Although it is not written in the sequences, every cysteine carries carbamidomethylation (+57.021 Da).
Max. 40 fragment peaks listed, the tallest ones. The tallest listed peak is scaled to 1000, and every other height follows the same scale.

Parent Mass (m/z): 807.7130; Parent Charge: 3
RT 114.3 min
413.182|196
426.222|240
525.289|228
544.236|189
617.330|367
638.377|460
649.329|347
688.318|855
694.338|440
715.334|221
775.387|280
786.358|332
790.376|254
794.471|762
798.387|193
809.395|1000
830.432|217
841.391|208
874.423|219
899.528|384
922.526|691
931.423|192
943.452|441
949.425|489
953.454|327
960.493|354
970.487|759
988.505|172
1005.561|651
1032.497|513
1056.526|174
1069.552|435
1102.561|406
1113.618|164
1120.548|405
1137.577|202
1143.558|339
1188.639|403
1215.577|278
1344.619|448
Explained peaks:
* 809.395 = y13-H2O^2
* 970.487 = y8
* 949.425 = b8
* 1344.619 = y11
* 694.338 = y6
* 786.358 = b7
* 953.454 = y8-NH3
* 1215.577 = y10
* 931.423 = b8-H2O
Matches:
- VSGHYQNYKENMYLFDVEGK: strong, 90%
PTMs: none; Calculated monoisotopic mass: 2420.1107 Da; Precursor error: +2.7 ppm; Matched intensity: 28%; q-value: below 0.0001

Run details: The study's record names Homo sapiens and Toxoplasma gondii RH. The sample: strain: RH AP2XII-1 mAID / AP2XI-2 mAID; material: infected human foreskin fibroblast cells; genotype: AP2XII-1 and AP2XI-2 conditional double knockdown (auxin-inducible degron); treatment: indole-3-acetic acid (AP2 depletion); time: 48 h; medium: DMEM with 10% fetal bovine serum. Cleavage enzyme: trypsin. MS used: Q Exactive HF.